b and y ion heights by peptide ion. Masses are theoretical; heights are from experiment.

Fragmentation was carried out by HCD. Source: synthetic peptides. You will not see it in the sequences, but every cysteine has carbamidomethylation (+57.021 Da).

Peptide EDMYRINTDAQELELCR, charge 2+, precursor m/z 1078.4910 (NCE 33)
175.119 → 11 y1
245.077 → 5 b2
448.234 → 16 y3
690.360 → 11 y5
695.282 → 5 b5
956.456 → 100 y15(2+)
1013.970 → 11 y16(2+)
1018.499 → 47 y8
1138.483 → 37 b9
1348.616 → 11 y11
1461.700 → 5 y12

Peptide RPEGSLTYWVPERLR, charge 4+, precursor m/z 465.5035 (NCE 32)
175.119 → 9 y1
222.656 → 2 y3(2+)
264.132 → 1 b5(2+)
288.203 → 2 y2
335.703 → 36 y5(2+)
371.198 → 6 b7(2+)
373.542 → 3 y8(3+)
383.204 → 7 b3
385.238 → 34 y6(2+)
440.225 → 7 b4
444.304 → 3 y3
478.277 → 100 y7(2+)
527.257 → 48 b5
559.809 → 81 y8(2+)
573.347 → 2 y4
610.333 → 61 y9(2+)
640.341 → 35 b6
666.875 → 3 y10(2+)
670.399 → 29 y5
741.389 → 16 b7
769.468 → 4 y6
904.452 → 3 b8
955.547 → 2 y7

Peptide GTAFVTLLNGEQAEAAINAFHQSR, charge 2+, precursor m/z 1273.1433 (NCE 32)
159.076 → 2 b2
175.119 → 19 y1
230.114 → 23 b3
262.151 → 32 y2
377.182 → 39 b4
390.210 → 51 y3
476.250 → 21 b5
527.268 → 84 y4
577.298 → 27 b6
674.337 → 46 y5
690.382 → 29 b7
745.374 → 35 y6
803.466 → 13 b8
859.417 → 100 y7
871.914 → 6 y16(2+)
917.509 → 4 b9
928.456 → 8 y17(2+)
972.501 → 50 y8
974.531 → 7 b10
984.998 → 6 y18(2+)
1035.522 → 14 y19(2+)
1043.538 → 57 y9
1085.056 → 6 y20(2+)
1114.575 → 73 y10
1158.590 → 2 y21(2+)
1194.109 → 5 y22(2+)
1231.632 → 3 b12
1243.618 → 47 y11
1244.633 → 28 y23(2+)
1314.655 → 65 y12
1442.714 → 42 y13
1571.756 → 20 y14
1628.778 → 70 y15
1742.820 → 88 y16
1855.905 → 47 y17
1968.989 → 15 y18

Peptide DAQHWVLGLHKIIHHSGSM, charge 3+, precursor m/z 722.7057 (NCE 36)
150.058 → 29 y1
187.071 → 57 b2
237.090 → 34 y2
294.112 → 4 y3
315.130 → 21 b3
381.144 → 9 y4
452.189 → 88 b4
505.266 → 10 y9(2+)
518.203 → 100 y5
573.795 → 24 y10(2+)
579.296 → 10 b10(2+)
638.268 → 53 b5
643.344 → 26 b11(2+)
655.262 → 42 y6
658.848 → 9 y12(2+)
699.886 → 12 b12(2+)
715.390 → 13 y13(2+)
737.337 → 32 b6
756.428 → 7 b13(2+)
764.924 → 15 y14(2+)
768.346 → 22 y7
824.957 → 5 b14(2+)
850.421 → 10 b7
857.964 → 17 y15(2+)
881.430 → 28 y8
893.487 → 2 b15(2+)
907.442 → 23 b8
926.494 → 10 y16(2+)
1009.525 → 22 y9
1020.526 → 13 b9
1146.584 → 8 y10

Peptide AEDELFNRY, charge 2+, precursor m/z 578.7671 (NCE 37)
182.081 → 3 y1
201.087 → 52 b2
316.114 → 32 b3
338.182 → 10 y2
445.157 → 8 b4
452.225 → 35 y3
599.294 → 100 y4
712.378 → 68 y5
841.420 → 43 y6
956.447 → 86 y7
1085.490 → 5 y8

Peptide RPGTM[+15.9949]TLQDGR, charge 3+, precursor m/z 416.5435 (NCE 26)
175.119 → 2 y1
232.140 → 42 y2
238.117 → 2 y4(2+)
254.161 → 7 b2
280.136 → 6 b5(2+)
294.659 → 3 y5(2+)
311.183 → 2 b3
330.660 → 12 b6(2+)
347.167 → 27 y3
387.202 → 2 b7(2+)
412.230 → 11 b4
475.226 → 100 y4
559.266 → 15 b5
588.310 → 15 y5
660.313 → 43 b6
689.358 → 14 y6
773.397 → 4 b7

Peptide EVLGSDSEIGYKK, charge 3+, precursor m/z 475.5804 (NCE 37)
147.113 → 31 y1
229.118 → 22 b2
275.208 → 50 y2
304.692 → 3 y5(2+)
412.729 → 11 y7(2+)
438.271 → 15 y3
470.243 → 15 y8(2+)
495.293 → 100 y4
513.759 → 21 y9(2+)
542.269 → 40 y10(2+)
608.377 → 73 y5
737.419 → 24 y6
824.451 → 51 y7
939.478 → 40 y8
1026.510 → 13 y9
1083.532 → 31 y10

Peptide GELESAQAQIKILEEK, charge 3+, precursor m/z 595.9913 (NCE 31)
147.113 → 8 y1
187.071 → 40 b2
276.155 → 16 y2
300.155 → 14 b3
405.198 → 7 y3
429.198 → 1 b4
518.282 → 9 y4
536.324 → 9 y9(2+)
600.353 → 12 y10(2+)
631.366 → 8 y5
635.872 → 23 y11(2+)
679.388 → 100 y12(2+)
743.909 → 62 y13(2+)
759.461 → 13 y6
800.451 → 37 y14(2+)
872.545 → 10 y7
1000.604 → 11 y8
1071.641 → 21 y9
1199.699 → 2 y10

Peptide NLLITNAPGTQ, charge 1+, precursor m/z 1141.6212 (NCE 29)
147.076 → 2 y1
228.134 → 10 b2
248.124 → 4 y2
305.146 → 1 y3
341.218 → 32 b3
402.198 → 100 y4
454.302 → 11 b4
473.235 → 22 y5
555.350 → 4 b5
587.278 → 2 y6
669.393 → 2 b6
688.326 → 4 y7
740.430 → 33 b7
801.410 → 1 y8

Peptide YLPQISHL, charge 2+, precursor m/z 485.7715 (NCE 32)
132.102 → 7 y1
269.161 → 24 y2
277.155 → 13 b2
347.698 → 100 y6(2+)
356.193 → 26 y3
404.240 → 1 y7(2+)
469.277 → 25 y4
597.336 → 16 y5
694.388 → 77 y6
807.472 → 1 y7

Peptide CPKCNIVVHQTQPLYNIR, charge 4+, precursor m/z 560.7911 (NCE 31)
175.119 → 9 y1
258.091 → 2 b2
288.203 → 4 y2
330.633 → 3 b5(2+)
386.186 → 2 b3
387.175 → 7 b6(2+)
388.227 → 19 y6(2+)
402.246 → 18 y3
436.710 → 3 b7(2+)
446.553 → 2 b11(3+)
554.773 → 6 b9(2+)
565.309 → 100 y4
618.802 → 13 b10(2+)
635.339 → 5 y10(2+)
660.259 → 10 b5
669.326 → 22 b11(2+)
733.356 → 32 b12(2+)
773.343 → 9 b6
775.446 → 50 y6
838.424 → 2 b14(2+)
872.412 → 4 b7
903.505 → 2 y7
971.480 → 6 b8
1004.552 → 3 y8
1132.611 → 3 y9

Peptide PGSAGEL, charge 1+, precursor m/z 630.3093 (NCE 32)
132.102 → 7 y1
155.081 → 28 b2
242.114 → 100 b3
313.151 → 76 b4
318.166 → 12 y3
370.172 → 21 b5
389.203 → 10 y4
476.235 → 6 y5
499.215 → 100 b6
533.257 → 7 y6

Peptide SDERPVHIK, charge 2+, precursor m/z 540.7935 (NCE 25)
147.113 → 8 y1
260.197 → 9 y2
375.243 → 4 y6(2+)
397.256 → 2 y3
411.199 → 24 b7(2+)
439.764 → 100 y7(2+)
467.741 → 20 b8(2+)
488.210 → 2 b4
593.377 → 2 y5
684.331 → 3 b6
821.390 → 15 b7
934.474 → 10 b8